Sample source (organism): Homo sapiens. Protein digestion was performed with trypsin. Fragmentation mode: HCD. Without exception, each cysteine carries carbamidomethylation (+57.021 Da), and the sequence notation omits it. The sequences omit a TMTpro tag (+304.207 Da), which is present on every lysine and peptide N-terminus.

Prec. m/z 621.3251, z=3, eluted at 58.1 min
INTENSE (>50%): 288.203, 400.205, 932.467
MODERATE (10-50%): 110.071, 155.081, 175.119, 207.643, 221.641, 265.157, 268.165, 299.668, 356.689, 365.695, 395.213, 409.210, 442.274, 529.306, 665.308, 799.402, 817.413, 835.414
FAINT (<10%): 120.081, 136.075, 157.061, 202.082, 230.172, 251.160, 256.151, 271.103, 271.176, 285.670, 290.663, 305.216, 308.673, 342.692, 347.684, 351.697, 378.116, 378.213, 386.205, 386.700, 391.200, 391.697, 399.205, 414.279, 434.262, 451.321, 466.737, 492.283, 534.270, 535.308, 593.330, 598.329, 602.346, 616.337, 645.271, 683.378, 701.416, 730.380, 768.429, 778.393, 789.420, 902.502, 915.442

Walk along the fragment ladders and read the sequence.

The 3+ precursor at m/z 621.3251 corresponds to a neutral mass of 1860.953 Da.

y series from the C-terminal end, starting value H2O + H+ (19.018):
y1 175.119: +156.101 = R
y2 288.203: +113.084 = L/I
y4 534.270: +246.067 = a gap that may be D + M (this step gives no order)
y5 665.308: +131.038 = M
y6 778.393: +113.085 = L/I
y7 835.414: +57.021 = G
y8 932.467: +97.053 = P
Step from the final y ion to the whole peptide (MH+): 929.49 = an unread stretch

Reading the b ions from the N-terminus, with a proton (1.007) as the start:
b1 442.274: +441.267 = H with the terminal +304.21
b2 529.306: +87.032 = S
b3 616.337: +87.031 = S
b4 730.380: +114.043 = N
b5 817.413: +87.033 = S

Joining the ladders at b 817.413 and y 932.467: 113.09 = L/I

That gives HSSNSLPGLM{246.067}LR; these steps do not settle the rest. L = Leu or Ile.

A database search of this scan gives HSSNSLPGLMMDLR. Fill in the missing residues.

246.067 = MD (calculated 246.067)
Whole peptide: calculated 1860.951 Da, measured 1860.953.

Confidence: confident, 99%
Fragment matches: y8 932.47; y2 288.20; b5-H2O++ 400.21; y7 835.41; b5++ 409.21; b1 442.27; b4++ 365.70; b4-H2O++ 356.69; int. PG 155.08; b1++ 221.64; b3-H2O++ 299.67; y1 175.12; Imm-H 110.07; int. LPG 268.17; y5 665.31; b2++ 265.16; b2 529.31; b5-H2O 799.40; b5 817.41; y6 778.39; b3++ 308.67; b4 730.38; int. PGLMMD 645.27; a1 414.28; tag ion 305.22; b3 616.34; b2-H2O++ 256.15; y4 534.27; int. PGLM 399.21; a5 789.42; y8-NH3 915.44; int. SN 202.08; y3-NH3 386.21; y8++ 466.74; y2-NH3 271.18; b3-H2O 598.33; int. MMD 378.12